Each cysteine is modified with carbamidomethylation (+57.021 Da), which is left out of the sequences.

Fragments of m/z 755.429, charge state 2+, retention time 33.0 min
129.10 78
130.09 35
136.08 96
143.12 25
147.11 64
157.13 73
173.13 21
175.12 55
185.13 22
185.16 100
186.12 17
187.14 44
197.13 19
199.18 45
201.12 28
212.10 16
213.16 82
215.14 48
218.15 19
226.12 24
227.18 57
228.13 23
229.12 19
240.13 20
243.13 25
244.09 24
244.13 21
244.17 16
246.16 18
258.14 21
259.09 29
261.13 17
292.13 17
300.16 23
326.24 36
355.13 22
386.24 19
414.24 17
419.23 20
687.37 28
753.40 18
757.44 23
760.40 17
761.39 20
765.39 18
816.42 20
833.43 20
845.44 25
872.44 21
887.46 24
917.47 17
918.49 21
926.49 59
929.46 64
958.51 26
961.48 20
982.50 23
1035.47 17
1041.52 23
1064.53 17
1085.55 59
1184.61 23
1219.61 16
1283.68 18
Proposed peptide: IIVVGVGGAGNNAVNR (good, 90%)
Formula: C64H112N22O20; Calculated mass: 1508.8423 Da; Matched intensity: 19%; Bonds covered: 6 of 15; Measured neutral mass: 1508.843 Da; Order not fixed by the main ion series: G5-V6, G8-N15
Peak identities:
y1: 175.12
y9: 872.44
y10: 929.46
y12: 1085.55
y13: 1184.61
y14: 1283.68
b2: 227.18
b3: 326.24
a2: 199.18

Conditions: Proteolysis was carried out with trypsin. Run on Orbitrap Fusion, fragmented with HCD.